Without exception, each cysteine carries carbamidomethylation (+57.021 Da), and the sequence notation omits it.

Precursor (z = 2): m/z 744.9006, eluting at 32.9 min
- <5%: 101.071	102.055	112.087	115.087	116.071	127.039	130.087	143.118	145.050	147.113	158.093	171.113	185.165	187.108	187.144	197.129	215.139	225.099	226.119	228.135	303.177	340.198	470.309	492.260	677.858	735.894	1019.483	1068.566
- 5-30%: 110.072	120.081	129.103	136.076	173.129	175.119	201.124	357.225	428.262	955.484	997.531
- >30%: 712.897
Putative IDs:
1. SLRIPVSEDM[Oxidation]LGR 0.85
Bond coverage: 5 of 12
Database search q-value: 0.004
Source protein: V-type proton ATPase subunit B (VMA2, P16140)
Location: 99-111
Measured neutral mass: 1487.787 Da
Specificity: one end was not made by the enzyme
Residues the ladder does not order: S1-L2, P5-D9, M10-G12
Identified fragments:
175.119 → y1
492.260 → y4
1019.483 → y9
201.124 → b2
357.225 → b3
470.309 → b4
997.531 → b9
158.093 → y1-NH3
428.262 → y4-CH4SO
955.484 → y9-CH4SO
1068.566 → y10-CH4SO
340.198 → b3-NH3
173.129 → a2
712.897 → precursor-CH4SO 2+
735.894 → precursor-H2O 2+
102.055 → Imm-E
112.087 → Imm-R-NH3

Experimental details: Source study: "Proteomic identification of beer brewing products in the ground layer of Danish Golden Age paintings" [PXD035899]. The sample: material: painting ground layer (canvas). The proteins underwent trypsin digestion. Measured on Q Exactive HF (HCD).